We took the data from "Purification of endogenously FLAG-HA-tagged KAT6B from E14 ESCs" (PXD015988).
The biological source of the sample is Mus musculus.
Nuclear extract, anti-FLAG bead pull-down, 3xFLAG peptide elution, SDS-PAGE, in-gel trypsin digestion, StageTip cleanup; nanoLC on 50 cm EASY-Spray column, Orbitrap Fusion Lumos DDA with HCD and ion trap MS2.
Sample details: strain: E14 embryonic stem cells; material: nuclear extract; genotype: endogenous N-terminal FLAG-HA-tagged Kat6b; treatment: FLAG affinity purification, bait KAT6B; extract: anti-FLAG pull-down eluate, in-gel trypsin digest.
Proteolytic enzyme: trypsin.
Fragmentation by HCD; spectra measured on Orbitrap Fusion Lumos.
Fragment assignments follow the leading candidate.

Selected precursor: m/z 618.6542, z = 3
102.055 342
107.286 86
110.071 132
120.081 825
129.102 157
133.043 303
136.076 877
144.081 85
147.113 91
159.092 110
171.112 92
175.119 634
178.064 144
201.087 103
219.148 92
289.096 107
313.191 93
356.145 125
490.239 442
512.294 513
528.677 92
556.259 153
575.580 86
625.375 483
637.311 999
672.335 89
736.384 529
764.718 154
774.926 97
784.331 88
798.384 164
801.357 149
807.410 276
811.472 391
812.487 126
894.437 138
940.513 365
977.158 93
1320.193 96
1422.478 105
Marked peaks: 175.119 y(1), 512.294 y(4), 625.375 y(5), 811.472 y(7), 940.513 y(8), 102.055 imm. E, 133.043 a(1), 801.357 b(7), 110.071 imm. H, 289.096 b(2), 774.926 y(14)-NH3^2, 313.191 y(5)^2, 784.331 b(7)-NH3
Proposed peptide: C[Carbamidomethyl]QQALAELESVLSHLR (confidence 90%)
Theoretical neutral mass: 1852.9465 Da
Precursor mass error: -3.1 ppm
Explained intensity: 37%
Bond coverage: 7 of 15
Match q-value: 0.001
Source protein: MAD2L1-binding protein (Mad2l1bp, Q9DCX1)
Taxon: Mus musculus